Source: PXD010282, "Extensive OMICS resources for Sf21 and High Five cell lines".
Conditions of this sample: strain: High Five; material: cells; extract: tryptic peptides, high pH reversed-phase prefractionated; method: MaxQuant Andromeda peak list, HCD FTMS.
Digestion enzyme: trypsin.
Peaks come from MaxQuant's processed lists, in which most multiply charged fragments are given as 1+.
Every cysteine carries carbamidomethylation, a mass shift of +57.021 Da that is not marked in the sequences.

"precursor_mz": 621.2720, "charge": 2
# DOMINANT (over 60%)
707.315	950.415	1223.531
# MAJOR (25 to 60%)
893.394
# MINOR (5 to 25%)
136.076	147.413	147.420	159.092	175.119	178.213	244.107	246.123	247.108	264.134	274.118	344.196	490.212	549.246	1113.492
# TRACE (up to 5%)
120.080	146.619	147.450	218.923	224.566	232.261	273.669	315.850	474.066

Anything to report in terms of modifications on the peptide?
No, none.

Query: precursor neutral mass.
Evaluating 2 × (m/z − 1.00728) gives 1240.529 Da.

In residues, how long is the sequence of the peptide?
The peptide is 10 residues long.

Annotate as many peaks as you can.
175.119: y1, 549.246: y4, 707.315: y6, 893.394: y7, 950.415: y8, 274.118: b2-H2O, 264.134: a2, 244.107: internal GW, 136.076: immonium Y, 159.092: immonium W

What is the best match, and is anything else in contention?
QYGWSANMER
Probability: 99%

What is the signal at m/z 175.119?
m/z 175.119 = y1; the last residue (R), charge 1+.

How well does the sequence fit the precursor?
By calculation the m/z is 621.2720, which means an error of 0.0 ppm.